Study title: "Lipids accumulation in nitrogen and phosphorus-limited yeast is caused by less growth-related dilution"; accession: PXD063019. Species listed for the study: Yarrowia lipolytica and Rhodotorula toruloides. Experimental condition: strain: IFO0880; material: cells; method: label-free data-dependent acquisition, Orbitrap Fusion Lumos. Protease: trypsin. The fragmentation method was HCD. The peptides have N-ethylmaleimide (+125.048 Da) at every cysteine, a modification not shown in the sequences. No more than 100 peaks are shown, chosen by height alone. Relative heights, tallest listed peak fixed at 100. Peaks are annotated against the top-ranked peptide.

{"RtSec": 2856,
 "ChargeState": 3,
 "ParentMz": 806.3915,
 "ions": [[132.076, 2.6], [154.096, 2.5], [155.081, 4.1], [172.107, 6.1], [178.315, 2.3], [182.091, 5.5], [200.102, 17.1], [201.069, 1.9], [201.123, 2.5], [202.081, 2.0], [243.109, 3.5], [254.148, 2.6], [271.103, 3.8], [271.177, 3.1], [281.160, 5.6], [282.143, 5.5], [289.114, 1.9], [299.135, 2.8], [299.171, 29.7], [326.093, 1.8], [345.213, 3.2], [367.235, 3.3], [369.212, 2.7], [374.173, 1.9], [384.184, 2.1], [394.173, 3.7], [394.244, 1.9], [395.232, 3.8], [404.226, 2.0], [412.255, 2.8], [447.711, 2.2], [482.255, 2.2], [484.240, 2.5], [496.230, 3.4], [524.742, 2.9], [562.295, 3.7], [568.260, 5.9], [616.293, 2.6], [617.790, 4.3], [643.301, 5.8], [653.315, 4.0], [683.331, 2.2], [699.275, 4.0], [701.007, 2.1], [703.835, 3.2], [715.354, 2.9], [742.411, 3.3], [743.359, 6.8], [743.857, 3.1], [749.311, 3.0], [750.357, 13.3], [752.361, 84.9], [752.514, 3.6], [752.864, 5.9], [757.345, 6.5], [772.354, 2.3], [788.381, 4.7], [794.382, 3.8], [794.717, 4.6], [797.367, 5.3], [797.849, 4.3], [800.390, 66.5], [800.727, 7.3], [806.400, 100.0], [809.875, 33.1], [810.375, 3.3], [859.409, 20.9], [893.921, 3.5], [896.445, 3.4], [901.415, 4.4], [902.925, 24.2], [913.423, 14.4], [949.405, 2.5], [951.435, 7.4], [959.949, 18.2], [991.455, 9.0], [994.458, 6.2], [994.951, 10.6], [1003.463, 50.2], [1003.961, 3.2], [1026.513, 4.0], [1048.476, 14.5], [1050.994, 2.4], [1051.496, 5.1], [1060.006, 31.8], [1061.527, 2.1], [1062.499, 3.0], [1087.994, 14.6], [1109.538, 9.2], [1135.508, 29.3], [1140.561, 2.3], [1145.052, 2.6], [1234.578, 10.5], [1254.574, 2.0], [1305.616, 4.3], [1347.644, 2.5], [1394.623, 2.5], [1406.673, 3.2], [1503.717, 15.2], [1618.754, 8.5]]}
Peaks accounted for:
y5: 643.301
y6: 757.345
y8: 991.455
y8++: 496.230
y9: 1048.476
y9++: 524.742
y10: 1135.508
y10++: 568.260
y11: 1234.578
y11++: 617.790
y12: 1305.616
y12++: 653.315
y13: 1406.673
y13++: 703.835
y14: 1503.717
y14++: 752.361
y15: 1618.754
y15++: 809.875
y16++: 859.409
y17++: 902.925
y18++: 959.949
y19++: 1003.463
y20++: 1060.006
y21++: 1109.538
y22++: 1145.052
b2: 200.102
b3: 299.171
b4: 412.255
y14-H2O++: 743.359
y17-H2O++: 893.921
y18-NH3++: 951.435
y19-H2O++: 994.458
y19-NH3++: 994.951
y20-H2O++: 1050.994
y20-NH3++: 1051.496
b2-H2O: 182.091
b3-H2O: 281.160
b3-NH3: 282.143
b4-H2O: 394.244
b4-NH3: 395.232
b7-NH3: 683.331
b9-H2O: 896.445
a2: 172.107
a3: 271.177
precursor-H2O+++: 800.390
internal GP: 155.081
internal LS: 201.123
internal SN: 202.081
internal SNS-H2O: 271.103
internal SNS: 289.114
internal PTAV: 369.212
y14-H2O++ 13C: 743.857
y14++ 13C: 752.864
precursor-H2O+++ 13C: 800.727
y15++ 13C: 810.375
y19++ 13C: 1003.961
Sequences that fit:
#1 QAVLSNSVDPTAVSGPHNSHM[+15.9949]PR [0.99]
Modified residues: oxidation on M21 | Chemical formula: C100H161N33O35S | Calculated mass: 2416.1554 Da | Precursor error: -1.1 ppm | Share of listed intensity explained: 71% | Backbone bonds with an ion: 17 of 22 | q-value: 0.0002 | Residues whose order the peaks leave open: P16-H17, S19-R23